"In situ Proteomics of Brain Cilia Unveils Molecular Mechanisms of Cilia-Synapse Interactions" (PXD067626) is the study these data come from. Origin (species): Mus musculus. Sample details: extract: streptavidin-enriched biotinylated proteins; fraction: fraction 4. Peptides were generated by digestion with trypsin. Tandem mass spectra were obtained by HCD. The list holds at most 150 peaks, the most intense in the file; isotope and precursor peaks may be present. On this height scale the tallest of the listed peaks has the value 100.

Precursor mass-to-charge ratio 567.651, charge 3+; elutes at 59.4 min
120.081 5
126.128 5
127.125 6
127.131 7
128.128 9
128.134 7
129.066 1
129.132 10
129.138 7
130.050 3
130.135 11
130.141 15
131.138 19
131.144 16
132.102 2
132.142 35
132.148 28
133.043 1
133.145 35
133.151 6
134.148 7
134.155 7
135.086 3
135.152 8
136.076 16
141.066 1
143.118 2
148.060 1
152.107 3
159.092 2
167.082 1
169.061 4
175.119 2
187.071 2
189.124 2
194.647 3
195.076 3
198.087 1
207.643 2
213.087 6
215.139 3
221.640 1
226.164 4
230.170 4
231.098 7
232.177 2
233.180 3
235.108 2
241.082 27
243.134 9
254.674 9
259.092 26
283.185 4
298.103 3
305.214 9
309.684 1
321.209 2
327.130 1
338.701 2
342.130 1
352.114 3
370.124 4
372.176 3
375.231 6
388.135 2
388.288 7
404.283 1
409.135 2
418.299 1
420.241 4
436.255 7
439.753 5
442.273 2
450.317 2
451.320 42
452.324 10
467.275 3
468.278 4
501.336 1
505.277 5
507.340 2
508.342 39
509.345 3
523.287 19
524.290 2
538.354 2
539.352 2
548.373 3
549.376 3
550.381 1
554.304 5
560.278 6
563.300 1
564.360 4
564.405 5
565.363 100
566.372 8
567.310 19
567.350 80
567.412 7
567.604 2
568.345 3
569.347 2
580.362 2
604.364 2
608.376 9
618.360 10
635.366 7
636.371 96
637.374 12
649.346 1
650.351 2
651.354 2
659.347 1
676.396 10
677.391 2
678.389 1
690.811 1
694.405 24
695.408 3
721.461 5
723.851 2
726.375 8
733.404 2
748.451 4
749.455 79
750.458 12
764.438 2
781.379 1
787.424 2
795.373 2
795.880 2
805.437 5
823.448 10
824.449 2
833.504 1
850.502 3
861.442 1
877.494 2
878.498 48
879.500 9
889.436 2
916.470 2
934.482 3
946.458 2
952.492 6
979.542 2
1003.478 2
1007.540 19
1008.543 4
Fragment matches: 451.320 [y1]; 226.164 [y1^2]; 508.342 [y2]; 254.674 [y2^2]; 565.363 [y3]; 283.185 [y3^2]; 694.405 [y4]; 823.448 [y5]; 952.492 [y6]; 436.255 [b1]; 523.287 [b2]; 636.371 [b3]; 749.455 [b4]; 878.498 [b5]; 1007.540 [b6]; 676.396 [y4-18]; 338.701 [y4-18^2]; 805.437 [y5-18]; 934.482 [y6-18]; 505.277 [b2-18]; 618.360 [b3-18]; 608.376 [a3]; 721.461 [a4]; 850.502 [a5]; 979.542 [a6]; 169.061 [EG-18 internal]; 187.071 [EG internal]; 215.139 [IE-28 internal]; 231.098 [EE-28 internal]; 241.082 [EE-18 internal]; 243.134 [IE internal]; 259.092 [EE internal]; 370.124 [EEE-18 internal]; 372.176 [IEE internal]; 388.135 [EEE internal]; 305.214 [whole tag]; 126.128 [reporter ion]; 127.125 [reporter ion]; 127.131 [reporter ion]; 128.128 [reporter ion]; 128.134 [reporter ion]; 129.132 [reporter ion]; 129.138 [reporter ion]; 130.135 [reporter ion]; 130.141 [reporter ion]; 131.138 [reporter ion]; 131.144 [reporter ion]; 132.142 [reporter ion]; 132.148 [reporter ion]; 133.145 [reporter ion]; 133.151 [reporter ion]; 134.148 [reporter ion]; 134.155 [reporter ion]; 135.152 [reporter ion]; 452.324 [y1+i]; 509.345 [y2+i]; 524.290 [b2+i]; 566.372 [y3+i]; 637.374 [b3+i]; 695.408 [y4+i]; 750.458 [b4+i]; 824.449 [y5+i]; 879.500 [b5+i]; 1008.543 [b6+i]
Candidate: [TMTpro]-MSLIEEEGGK[TMTpro] (99%)
Modifications: a TMTpro tag on the N-terminus and a TMTpro tag on K10
Formula: C61[13C]14H127N13[15N]4O24S
Cleavages seen: 9 of 9
Protein match: Glycogen phosphorylase, liver form (Pygl, Q9ET01)
Measured neutral mass: 1699.931 Da
Residues the ladder does not order: none